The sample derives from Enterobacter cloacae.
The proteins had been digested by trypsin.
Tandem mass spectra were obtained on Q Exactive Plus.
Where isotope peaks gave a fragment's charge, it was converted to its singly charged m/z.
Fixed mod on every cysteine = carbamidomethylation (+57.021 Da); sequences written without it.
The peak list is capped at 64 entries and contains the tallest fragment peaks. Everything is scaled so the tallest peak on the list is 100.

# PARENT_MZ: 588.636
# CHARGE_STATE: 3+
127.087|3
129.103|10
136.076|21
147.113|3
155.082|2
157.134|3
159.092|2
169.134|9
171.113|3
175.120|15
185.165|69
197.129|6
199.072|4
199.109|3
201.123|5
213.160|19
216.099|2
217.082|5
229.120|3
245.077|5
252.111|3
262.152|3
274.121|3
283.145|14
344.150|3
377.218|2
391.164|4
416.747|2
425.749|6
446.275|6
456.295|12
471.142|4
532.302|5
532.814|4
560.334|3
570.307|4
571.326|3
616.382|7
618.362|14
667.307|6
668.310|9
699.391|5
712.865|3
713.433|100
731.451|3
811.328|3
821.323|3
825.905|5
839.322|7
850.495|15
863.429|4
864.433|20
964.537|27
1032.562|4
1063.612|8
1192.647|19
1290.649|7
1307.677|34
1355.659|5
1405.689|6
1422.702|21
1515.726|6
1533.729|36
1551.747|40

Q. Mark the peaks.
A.
ion	m/z
y1	175.120
y2	262.152
y4	446.275
y6	616.382
y7	713.433
y8	850.495
y8++	425.749
y9	964.537
y10	1063.612
y10++	532.302
y11	1192.647
y12	1307.677
y13	1422.702
y14	1551.747
y15++	825.905
b2	213.160
y8-H2O++	416.747
y12-NH3	1290.649
y13-NH3	1405.689
y14-H2O	1533.729
a2	185.165
internal PG-CO	127.087
internal PG	155.082
internal GL	171.113
internal IS	201.123
internal ED-CO	217.082
internal VE	229.120
internal ED	245.077
internal NH	252.111
internal VED	344.150

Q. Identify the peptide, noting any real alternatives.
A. LVEDN[Deamidated]EVNHPGLAISR
Reliability: 98%

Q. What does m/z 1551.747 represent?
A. The ion at m/z 1551.747 is y14, corresponding to the last 14 residues (EDNEVNHPGLAISR), charge 1+.

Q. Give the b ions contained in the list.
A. b2.